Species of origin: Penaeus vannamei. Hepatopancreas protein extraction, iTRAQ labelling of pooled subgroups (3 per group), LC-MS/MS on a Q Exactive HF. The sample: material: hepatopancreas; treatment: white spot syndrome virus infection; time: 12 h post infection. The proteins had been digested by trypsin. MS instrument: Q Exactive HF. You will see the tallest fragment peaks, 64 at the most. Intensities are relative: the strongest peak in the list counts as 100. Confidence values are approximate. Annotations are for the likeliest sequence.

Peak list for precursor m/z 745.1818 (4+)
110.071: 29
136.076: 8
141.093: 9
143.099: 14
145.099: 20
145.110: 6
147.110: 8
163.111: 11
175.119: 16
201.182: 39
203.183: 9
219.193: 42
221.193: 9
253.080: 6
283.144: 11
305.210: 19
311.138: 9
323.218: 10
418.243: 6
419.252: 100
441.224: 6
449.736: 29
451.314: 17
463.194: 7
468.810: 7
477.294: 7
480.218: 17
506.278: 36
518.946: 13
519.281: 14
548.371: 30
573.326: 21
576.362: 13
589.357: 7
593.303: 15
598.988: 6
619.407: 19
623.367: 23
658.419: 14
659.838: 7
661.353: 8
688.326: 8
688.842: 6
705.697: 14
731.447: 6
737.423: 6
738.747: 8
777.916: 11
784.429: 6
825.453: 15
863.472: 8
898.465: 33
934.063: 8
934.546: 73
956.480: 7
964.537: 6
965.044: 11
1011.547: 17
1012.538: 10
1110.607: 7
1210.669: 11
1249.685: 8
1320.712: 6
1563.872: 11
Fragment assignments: {"451.31": "y1", "548.37": "y2", "619.41": "y3", "863.47": "y5", "1210.67": "y8", "934.55": "y11^2+", "623.37": "y11^3+", "419.25": "b1", "573.33": "b3", "784.43": "b5", "898.47": "b6", "1011.55": "b7", "1110.61": "b8", "480.22": "internal PGPNN", "593.30": "internal PGPNNL", "658.42": "internal PQK[iTRAQ8plex]", "110.07": "H immonium", "305.21": "intact tag"}
Top candidate: [iTRAQ8plex]-NPGPNNLVPQK[iTRAQ8plex]PLHEDAPK[iTRAQ8plex]
Assignment confidence: 0.99
Runners-up: none close
Modifications: an iTRAQ 8-plex tag on the N-terminus, an iTRAQ 8-plex tag on K11 and an iTRAQ 8-plex tag on K19; Molecular formula: C112[13C]21H217N36[15N]3O37; Intensity explained: 46%; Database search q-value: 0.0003; Measured neutral mass: 2976.698 Da; Stretches of unproven order: P2-G3, P4-N5, P9-K11, P12-H14, E15-D16